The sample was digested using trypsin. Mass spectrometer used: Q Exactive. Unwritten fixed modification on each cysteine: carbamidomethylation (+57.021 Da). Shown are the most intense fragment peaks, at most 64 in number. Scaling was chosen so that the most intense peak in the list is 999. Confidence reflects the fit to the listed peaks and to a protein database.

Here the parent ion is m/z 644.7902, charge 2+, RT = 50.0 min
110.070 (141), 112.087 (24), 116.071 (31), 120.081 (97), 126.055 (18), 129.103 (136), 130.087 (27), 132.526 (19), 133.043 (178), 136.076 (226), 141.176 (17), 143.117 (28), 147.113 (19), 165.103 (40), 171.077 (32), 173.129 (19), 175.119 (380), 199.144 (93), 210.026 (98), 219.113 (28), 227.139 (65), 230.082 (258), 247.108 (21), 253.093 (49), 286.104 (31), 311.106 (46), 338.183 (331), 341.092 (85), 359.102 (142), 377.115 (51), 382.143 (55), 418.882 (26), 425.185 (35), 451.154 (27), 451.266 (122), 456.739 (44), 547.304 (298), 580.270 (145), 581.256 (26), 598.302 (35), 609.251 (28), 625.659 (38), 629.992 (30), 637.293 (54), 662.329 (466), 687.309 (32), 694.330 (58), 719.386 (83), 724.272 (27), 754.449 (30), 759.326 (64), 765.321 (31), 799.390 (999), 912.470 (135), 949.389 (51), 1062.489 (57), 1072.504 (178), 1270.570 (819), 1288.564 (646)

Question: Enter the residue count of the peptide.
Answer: 10 residues in total.

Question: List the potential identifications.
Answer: {"ESCLHDMLQR": 0.99}

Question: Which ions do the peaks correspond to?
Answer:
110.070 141 Imm-H
112.087 24 Imm-R-NH3
116.071 31 ?
120.081 97 ?
126.055 18 ?
129.103 136 ?
130.087 27 ?
132.526 19 ?
133.043 178 Imm-C(cam)
136.076 226 ?
141.176 17 ?
143.117 28 ?
147.113 19 ?
165.103 40 ?
171.077 32 ?
173.129 19 ?
175.119 380 y1
199.144 93 ?
210.026 98 ?
219.113 28 ?
227.139 65 ?
230.082 258 ?
247.108 21 ?
253.093 49 int(HD)
286.104 31 ?
311.106 46 ?
338.183 331 ?
341.092 85 ?
359.102 142 b3-H2O
377.115 51 b3
382.143 55 ?
418.882 26 ?
425.185 35 ?
451.154 27 ?
451.266 122 ?
456.739 44 y7(2+)
547.304 298 y4
580.270 145 y9(2+)
581.256 26 ?
598.302 35 ?
609.251 28 b5-H2O
625.659 38 ?
629.992 30 ?
637.293 54 ?
662.329 466 y5
687.309 32 ?
694.330 58 ?
719.386 83 ?
724.272 27 b6-H2O
754.449 30 ?
759.326 64 ?
765.321 31 ?
799.390 999 y6
912.470 135 y7
949.389 51 ?
1062.489 57 ?
1072.504 178 y8
1270.570 819 ?
1288.564 646 ?

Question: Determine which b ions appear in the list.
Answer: b3.

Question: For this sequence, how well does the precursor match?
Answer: The calculated m/z is 644.7923, so the error is -3.2 ppm.

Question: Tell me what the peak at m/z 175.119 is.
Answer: m/z 175.119 is y1: the last residue (R), charge 1+.

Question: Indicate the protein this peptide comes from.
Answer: AT05366p (bs29f09.y1, Q86BK2), residues 104 to 113 (other genes whose proteins hold it: 1).